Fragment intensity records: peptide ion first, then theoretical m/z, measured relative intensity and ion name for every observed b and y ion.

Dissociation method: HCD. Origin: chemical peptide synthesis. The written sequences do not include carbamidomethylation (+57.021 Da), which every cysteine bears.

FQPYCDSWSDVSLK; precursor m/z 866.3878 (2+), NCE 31
147.113	9	y1
260.197	5	y2
276.134	48	b2
347.229	18	y3
446.297	15	y4
561.324	8	y5
598.766	3	y10 2+
648.356	18	y6
680.298	5	y11 2+
728.824	86	y12 2+
834.436	11	y7
921.468	22	y8
1036.495	25	y9
1196.525	53	y10
1359.589	22	y11
1456.641	100	y12

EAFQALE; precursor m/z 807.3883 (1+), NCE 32
148.060	20	y1
201.087	100	b2
261.145	37	y2
348.155	45	b3
476.214	65	b4
547.251	92	b5

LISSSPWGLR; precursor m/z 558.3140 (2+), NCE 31
175.119	5	y1
227.175	21	b2
288.203	2	y2
314.207	3	b3
314.682	2	y5 2+
345.224	2	y3
531.304	2	y4
628.357	16	y5
715.389	8	y6
802.421	11	y7
889.453	100	y8
1002.537	5	y9

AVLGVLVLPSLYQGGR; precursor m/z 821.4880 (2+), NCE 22
171.113	2	b2
284.197	3	b3
289.162	2	y3
341.218	11	b4
417.220	2	y4
440.287	26	b5
553.371	31	b6
580.284	3	y5
652.439	41	b7
679.893	1	y13 2+
736.435	6	y14 2+
765.523	36	b8
780.400	2	y7
877.453	100	y8
990.537	40	y9
1089.605	27	y10
1202.689	23	y11
1301.758	2	y12
1358.779	3	y13

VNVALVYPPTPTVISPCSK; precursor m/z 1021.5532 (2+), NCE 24
214.119	3	b2
313.187	5	b3
384.224	8	b4
491.228	5	y4
497.308	23	b5
578.260	5	y5
596.377	25	b6
642.337	9	y12 2+
691.344	2	y6
723.869	2	y13 2+
759.440	22	b7
856.493	1	b8
988.513	3	y9
1186.614	6	y11
1283.666	100	y12
1446.730	34	y13
1545.798	9	y14
1551.878	1	b15
1658.882	3	y15